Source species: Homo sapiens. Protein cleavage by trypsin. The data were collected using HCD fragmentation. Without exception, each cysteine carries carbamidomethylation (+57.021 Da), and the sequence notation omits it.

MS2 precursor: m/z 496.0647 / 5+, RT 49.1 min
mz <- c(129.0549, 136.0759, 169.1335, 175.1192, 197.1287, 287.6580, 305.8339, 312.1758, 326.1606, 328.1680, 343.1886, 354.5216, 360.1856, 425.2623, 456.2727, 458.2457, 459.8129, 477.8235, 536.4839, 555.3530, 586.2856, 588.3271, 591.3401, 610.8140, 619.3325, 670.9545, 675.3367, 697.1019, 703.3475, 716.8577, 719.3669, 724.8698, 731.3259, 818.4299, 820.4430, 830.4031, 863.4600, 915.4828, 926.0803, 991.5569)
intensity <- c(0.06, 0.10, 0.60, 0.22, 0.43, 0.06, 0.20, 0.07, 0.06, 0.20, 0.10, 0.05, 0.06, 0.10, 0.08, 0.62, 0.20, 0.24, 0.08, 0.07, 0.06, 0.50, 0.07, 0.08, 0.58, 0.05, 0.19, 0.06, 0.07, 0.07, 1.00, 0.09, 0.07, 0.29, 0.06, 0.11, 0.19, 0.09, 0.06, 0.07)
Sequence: WRLYPFKNDEVLPVMYIHR
Estimated confidence: 99%
Alternatives: none in contention
Chemical formula: C118H174N30O27S
Calculated monoisotopic mass: 2475.2885 Da
Matched intensity: 81%
Protein: Smad nuclear-interacting protein 1 (SNIP1, Q8TAD8)
Protein positions: 259-277
Taxon: Homo sapiens
Neutral mass: 2475.287 Da
Explained peaks: 175.1192 [y1], 312.1758 [y2], 425.2623 [y3], 588.3271 [y4], 719.3669 [y5], 360.1856 [y5++], 818.4299 [y6], 915.4828 [y7], 458.2457 [y7++], 305.8339 [y7+++], 343.1886 [b2], 456.2727 [b3], 619.3325 [b4], 863.4600 [b6], 991.5569 [b7], 610.8140 [b9++], 675.3367 [b10++], 724.8698 [b11++], 326.1606 [b2-NH3], 591.3401 [a4], 169.1335 [internal PV-CO], 197.1287 [internal PV], 328.1680 [internal PVM], 136.0759 [imm(Y)]